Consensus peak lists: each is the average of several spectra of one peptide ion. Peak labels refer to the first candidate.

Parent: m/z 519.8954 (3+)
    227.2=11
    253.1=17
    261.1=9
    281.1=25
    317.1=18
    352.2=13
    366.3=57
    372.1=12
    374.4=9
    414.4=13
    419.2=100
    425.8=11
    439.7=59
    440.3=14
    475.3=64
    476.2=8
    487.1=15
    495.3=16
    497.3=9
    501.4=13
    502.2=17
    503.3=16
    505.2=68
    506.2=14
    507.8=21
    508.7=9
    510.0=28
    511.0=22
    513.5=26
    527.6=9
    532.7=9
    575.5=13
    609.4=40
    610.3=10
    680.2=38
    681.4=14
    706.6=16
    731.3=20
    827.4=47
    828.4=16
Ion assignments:
mz,ion
261.1,y2
495.3,y4
609.4,y5
827.4,y7
414.4,y7++
527.6,y9++
253.1,b2
505.2,b4
731.3,b6
366.3,b6++
439.7,b7++
475.3,b8++
532.7,b9++
706.6,b12++
506.2,b4 M+1
610.3,y5 M+1
828.4,y7 M+1
First choice: HDHDPEFANSFNK (confidence 0.99)
Modifications: none
Calculated mass: 1556.6644 Da
Explained intensity: 51%
Cleavages seen: 8 of 12
Protein match: Putative ribosomal recycling factor, mitochondrial (rrf1, O74734)
Protein positions: 45-57
Organism: Schizosaccharomyces pombe

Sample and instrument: Taxon: Schizosaccharomyces pombe. Fragmentation mode: CID. Expect fragment mass errors of up to 0.5 m/z.